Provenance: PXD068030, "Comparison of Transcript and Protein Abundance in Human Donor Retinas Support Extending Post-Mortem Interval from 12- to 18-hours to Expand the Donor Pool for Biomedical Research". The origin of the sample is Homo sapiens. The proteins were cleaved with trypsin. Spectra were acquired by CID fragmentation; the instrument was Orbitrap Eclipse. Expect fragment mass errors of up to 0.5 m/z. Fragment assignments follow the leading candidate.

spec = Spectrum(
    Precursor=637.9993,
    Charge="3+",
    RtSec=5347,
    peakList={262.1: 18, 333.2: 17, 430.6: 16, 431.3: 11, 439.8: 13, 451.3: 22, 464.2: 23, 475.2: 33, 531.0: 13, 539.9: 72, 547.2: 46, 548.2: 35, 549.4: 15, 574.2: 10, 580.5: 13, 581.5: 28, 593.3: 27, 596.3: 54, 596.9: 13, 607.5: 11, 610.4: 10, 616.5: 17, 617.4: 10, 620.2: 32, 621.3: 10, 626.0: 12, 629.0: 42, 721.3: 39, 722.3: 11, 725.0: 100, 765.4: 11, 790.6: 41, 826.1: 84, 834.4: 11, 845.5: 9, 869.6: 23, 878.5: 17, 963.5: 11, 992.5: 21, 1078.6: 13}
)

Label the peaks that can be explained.
262.1 -> y2, 333.2 -> y3, 464.2 -> y4, 593.3 -> y5, 721.3 -> y6, 834.4 -> y7, 963.5 -> y8, 574.2 -> y10^2, 765.4 -> b4, 878.5 -> b5, 1078.6 -> b7, 539.9 -> b7^2, 596.3 -> b8^2, 725.0 -> b10^2, 790.6 -> b11^2, 826.1 -> b12^2, 869.6 -> b13^2, 531.0 -> b7-H2O^2, 722.3 -> y6+i

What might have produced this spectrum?
[TMTpro]-MDLTLAELQEMASR
How sure: almost certain

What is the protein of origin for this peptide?
Apoptosis-stimulating of p53 protein 2 (TP53BP2, Q13625), residues 124 to 137.

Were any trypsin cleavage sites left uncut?
None were missed.

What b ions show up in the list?
b4, b5, b7, b8, b10, b11, b12 and b13.